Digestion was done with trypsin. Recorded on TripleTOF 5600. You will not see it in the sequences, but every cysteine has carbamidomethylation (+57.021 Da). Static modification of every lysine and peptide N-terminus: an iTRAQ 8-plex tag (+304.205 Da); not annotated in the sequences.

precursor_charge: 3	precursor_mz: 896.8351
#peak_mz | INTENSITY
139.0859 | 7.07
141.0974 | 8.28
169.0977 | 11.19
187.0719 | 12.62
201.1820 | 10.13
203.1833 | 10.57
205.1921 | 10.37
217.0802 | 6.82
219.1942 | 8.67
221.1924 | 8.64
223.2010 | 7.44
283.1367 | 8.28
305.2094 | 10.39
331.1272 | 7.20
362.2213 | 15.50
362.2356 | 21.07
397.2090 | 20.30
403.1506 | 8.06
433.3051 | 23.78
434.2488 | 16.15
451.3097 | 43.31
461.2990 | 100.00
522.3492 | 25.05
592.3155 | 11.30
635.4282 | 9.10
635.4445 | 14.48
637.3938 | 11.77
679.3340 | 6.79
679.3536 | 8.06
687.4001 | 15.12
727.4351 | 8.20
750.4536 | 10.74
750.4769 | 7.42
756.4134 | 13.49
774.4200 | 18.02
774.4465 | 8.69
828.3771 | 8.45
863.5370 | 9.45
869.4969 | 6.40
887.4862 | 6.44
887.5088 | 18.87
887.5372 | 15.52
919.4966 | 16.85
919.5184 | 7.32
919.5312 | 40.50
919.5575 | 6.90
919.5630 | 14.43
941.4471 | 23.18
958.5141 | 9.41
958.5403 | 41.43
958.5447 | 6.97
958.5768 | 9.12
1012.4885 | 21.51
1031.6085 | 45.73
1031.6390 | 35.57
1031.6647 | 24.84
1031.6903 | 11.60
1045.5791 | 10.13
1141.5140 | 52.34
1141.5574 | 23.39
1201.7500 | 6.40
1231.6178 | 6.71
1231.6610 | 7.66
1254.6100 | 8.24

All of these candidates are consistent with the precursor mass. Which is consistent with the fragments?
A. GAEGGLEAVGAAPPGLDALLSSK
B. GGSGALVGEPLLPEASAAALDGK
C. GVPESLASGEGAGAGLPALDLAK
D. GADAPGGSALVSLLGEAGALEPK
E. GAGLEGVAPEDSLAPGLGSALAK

Choose C, GVPESLASGEGAGAGLPALDLAK.

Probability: 99%
Explained peaks:
- 461.2990: b2
- 451.3097: y1
- 1031.6390: y7
- 522.3492: y2
- 433.3051: a2
- 362.2356: b1
- 397.2090: internal PALD
- 887.5088: b6
- 774.4200: b5
- 687.4001: b4
- 635.4445: y3
- 756.4134: b5-18
- 305.2094: intact tag
- 1045.5791: b8
- 863.5370: y5
- 1231.6610: b10
- 750.4769: y4
- 958.5447: b7
- 869.4969: b6-18
- 1201.7500: y9